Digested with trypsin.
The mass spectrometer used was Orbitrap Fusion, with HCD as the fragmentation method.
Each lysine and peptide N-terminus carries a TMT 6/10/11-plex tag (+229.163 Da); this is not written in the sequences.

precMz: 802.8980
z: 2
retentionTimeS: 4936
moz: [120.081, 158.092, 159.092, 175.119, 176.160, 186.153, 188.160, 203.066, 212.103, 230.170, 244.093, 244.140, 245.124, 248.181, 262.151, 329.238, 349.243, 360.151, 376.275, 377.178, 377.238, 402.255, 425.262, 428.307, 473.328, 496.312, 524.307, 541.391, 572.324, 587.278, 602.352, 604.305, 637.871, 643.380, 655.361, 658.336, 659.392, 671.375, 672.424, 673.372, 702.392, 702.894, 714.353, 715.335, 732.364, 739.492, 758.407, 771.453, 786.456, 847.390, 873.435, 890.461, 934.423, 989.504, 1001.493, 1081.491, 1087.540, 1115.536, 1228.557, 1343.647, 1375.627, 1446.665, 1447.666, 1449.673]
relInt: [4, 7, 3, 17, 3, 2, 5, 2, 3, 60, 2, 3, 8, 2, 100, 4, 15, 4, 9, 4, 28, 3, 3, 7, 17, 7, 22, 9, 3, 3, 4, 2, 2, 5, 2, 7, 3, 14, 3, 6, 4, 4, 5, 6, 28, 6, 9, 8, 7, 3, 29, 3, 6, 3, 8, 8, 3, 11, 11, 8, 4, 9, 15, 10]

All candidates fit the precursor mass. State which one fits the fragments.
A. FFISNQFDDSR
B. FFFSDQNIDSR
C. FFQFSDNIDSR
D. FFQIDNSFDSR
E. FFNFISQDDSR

Best fit: B

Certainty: firm
Annotated peaks: y1 +R at 175.119; y2 +S at 262.151; y3 +D at 377.178; y5 +NI at 604.305; y6 +Q at 732.364; y7 +D at 847.390; y8 +S at 934.423; y9 +F at 1081.491; y10 +F at 1228.557; b1 +F at 377.238; b2 +F at 524.307; b3 +F at 671.375; b4 +S at 758.407; b5 +D at 873.435; b6 +Q at 1001.493; b7 +N at 1115.536; b9 +ID at 1343.647; y1-NH3 at 158.092; y2-H2O at 244.140; y2-NH3 at 245.124; y3-NH3 at 360.151; y5-NH3 at 587.278; y6-H2O at 714.353; y6-NH3 at 715.335; a1 at 349.243; a2 at 496.312; a3 at 643.380; a7 at 1087.540; int SD at 203.066; int DQ at 244.093; imm F at 120.081; intact tag at 230.170